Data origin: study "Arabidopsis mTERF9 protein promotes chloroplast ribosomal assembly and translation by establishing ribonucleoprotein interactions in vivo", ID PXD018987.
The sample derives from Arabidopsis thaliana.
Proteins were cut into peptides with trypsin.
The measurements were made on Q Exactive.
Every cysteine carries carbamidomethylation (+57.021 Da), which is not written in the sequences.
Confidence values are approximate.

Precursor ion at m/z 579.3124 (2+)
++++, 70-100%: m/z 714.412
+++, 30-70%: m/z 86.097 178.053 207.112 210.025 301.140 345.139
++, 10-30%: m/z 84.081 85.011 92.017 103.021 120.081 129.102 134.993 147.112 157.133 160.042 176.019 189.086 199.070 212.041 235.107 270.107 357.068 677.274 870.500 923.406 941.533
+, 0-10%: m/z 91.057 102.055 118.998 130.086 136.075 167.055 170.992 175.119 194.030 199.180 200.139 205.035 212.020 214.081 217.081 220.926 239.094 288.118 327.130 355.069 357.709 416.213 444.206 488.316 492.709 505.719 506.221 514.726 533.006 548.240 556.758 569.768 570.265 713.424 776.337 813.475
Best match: DTAGVPEVLTR
ID confidence: firm, 99%
Other contenders: n/a
Elemental formula: C49H84N14O18 | Intensity explained: 33% | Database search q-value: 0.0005 | Observed mass: 1156.610 Da
Peak annotations: 175.119 y1+, 488.316 y4+, 714.412 y6+, 357.709 y6++, 813.475 y7+, 870.500 y8+, 941.533 y9+, 217.081 b2+, 288.118 b3+, 345.139 b4+, 444.206 b5+, 199.070 b2-H2O+, 270.107 b3-H2O+, 327.130 b4-H2O+, 189.086 a2+, 416.213 a5+, 86.097 imm L/I, 102.055 imm E